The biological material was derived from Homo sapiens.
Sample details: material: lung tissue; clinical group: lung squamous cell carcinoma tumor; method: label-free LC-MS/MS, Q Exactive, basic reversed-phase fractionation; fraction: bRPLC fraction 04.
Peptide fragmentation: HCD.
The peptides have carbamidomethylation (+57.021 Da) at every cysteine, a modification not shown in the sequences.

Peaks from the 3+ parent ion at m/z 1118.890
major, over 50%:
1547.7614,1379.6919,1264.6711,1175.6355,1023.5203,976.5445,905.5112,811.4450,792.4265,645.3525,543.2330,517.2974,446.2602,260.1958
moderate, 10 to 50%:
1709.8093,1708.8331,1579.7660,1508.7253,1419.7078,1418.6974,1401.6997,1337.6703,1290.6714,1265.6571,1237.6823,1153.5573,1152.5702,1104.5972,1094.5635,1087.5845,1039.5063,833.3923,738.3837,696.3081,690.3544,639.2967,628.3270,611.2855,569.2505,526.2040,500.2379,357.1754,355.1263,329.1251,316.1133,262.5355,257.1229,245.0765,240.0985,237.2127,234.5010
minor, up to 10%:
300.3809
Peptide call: LLQANRDPDAGIDEAQVEQDAQALFQAGELK isolated at M+1 65%; LLQANRDPDAGIDEAQ[Deamidated]VEQDAQALFQAGELK 20%; other 15%
The 1 Da shift has two readings: isotope or deamidation.
Source protein: Annexin A5 (ANXA5, P08758); Position in protein: 156-186; Taxon: Homo sapiens
Peak annotations, assuming the first: internal DE (245.08), internal QAG (257.12), y2 (260.20), internal DEA (316.11), internal QVE (357.18), y4 (446.26), y5 (517.30), y6-NH3 (628.33), y6 (645.35), b13^2 (690.35), y7 (792.43), b7 (811.45), y8 (905.51), y9 (976.54), b9 (1023.52), y10-NH3 (1087.58), b10 (1094.56), y10 (1104.60), y11 (1175.64), b12 (1264.67), y12 (1290.67), b13 (1379.69), y13-NH3 (1401.70), b14 (1508.73), y14 (1547.76), b15 (1579.77)